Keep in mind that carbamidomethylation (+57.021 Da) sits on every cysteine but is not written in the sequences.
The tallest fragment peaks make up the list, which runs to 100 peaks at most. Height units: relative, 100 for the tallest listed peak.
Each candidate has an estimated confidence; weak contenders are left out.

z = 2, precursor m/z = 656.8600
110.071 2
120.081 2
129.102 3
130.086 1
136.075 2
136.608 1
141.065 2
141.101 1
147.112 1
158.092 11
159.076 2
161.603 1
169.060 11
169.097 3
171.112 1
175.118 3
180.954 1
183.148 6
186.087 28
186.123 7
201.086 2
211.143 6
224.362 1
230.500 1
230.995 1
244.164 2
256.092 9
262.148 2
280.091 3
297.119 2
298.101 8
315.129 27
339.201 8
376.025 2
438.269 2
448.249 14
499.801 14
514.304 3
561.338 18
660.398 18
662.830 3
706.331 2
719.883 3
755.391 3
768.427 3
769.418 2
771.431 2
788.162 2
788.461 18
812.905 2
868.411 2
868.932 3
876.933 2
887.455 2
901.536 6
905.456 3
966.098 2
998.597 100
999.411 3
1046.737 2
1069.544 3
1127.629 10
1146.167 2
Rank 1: NAEPLQVLSVSR
Match probability: 90%
PTMs: none
Calculated mass: 1311.7147 Da
Mass error: -7.0 ppm
Matched intensity: 76%
Source protein: Chymotrypsin-like protease CTRL-1 (CTRL, P40313)
Position in protein: 95-106
Taxon: Homo sapiens
Neutral mass: 1311.705 Da
Residues the ladder does not order: N1-A2, S9-V10
Fragment ions: 998.60 y9, 186.09 b2, 315.13 b3, 788.46 y7, 660.40 y6, 561.34 y5, 499.80 y9^2+, 448.25 y4, 158.09 a2, 169.06 b2-NH3, 1127.63 y10, 298.10 b3-NH3, 339.20 PLQ internal, 183.15 PL-CO internal, 211.14 PL internal, 901.54 y8, 175.12 y1, 262.15 y2, 771.43 y7-NH3, 297.12 b3-H2O, 438.27 PLQV internal, 201.09 AE internal

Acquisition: The sample is from Homo sapiens. Dissociation method: HCD.